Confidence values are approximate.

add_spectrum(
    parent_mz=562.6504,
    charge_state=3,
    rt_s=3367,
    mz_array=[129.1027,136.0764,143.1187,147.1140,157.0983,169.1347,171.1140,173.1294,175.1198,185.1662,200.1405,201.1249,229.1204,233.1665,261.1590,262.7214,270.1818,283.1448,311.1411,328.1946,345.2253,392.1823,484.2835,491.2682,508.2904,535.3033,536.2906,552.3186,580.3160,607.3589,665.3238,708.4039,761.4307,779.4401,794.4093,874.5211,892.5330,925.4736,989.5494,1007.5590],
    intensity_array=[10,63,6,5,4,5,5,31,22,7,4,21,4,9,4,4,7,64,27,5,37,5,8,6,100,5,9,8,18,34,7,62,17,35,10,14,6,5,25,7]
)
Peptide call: YFLGVVDLATVYGLR
Assignment confidence: 99%
Alternative assignments: none close
Formula: C81H124N18O21
Monoisotopic mass: 1684.9188 Da
Error: +6.2 ppm
Share of listed intensity explained: 91%
Bond coverage: 10 of 14
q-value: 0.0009
Protein: Phosphatidylinositol 4-phosphate 5-kinase-like protein 1 (PIP5KL1, Q5T9C9)
Taxon: Homo sapiens
Precursor neutral mass: 1684.929 Da
Order not fixed by the main ion series: Y1-F2, L3-V5, G13-L14
Assignments:
129.1027	internal-GV-CO
136.0764	Y immonium
143.1187	internal-LG-CO
157.0983	internal-GV
171.1140	internal-LG
173.1294	internal-TV-CO
175.1198	y1
201.1249	internal-TV
229.1204	internal-DL
233.1665	internal-FL-CO
261.1590	internal-FL
270.1818	internal-LGV
283.1448	a2
311.1411	b2
328.1946	y3-NH3
345.2253	y3
491.2682	y4-NH3
508.2904	y4
552.3186	a5
580.3160	b5
607.3589	y5
708.4039	y6
761.4307	y7-H2O
779.4401	y7
794.4093	b7
874.5211	y8-H2O
892.5330	y8
989.5494	y9-H2O
1007.5590	y9

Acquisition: Sampled organism(s): Homo sapiens. The study quantifies dehydroalanine and dehydrobutyrine modifications on human lens proteins as a function of donor age and age-related nuclear cataract. Lenses from donors of different age groups, with or without cataract, were dissected into regions and fractionated by solubility before label-free proteomics. The sample: material: lens fiber cells; extract: urea-insoluble fraction; lens region: inner nucleus. The proteins underwent trypsin digestion. MS instrument: Q Exactive | fragmentation: HCD.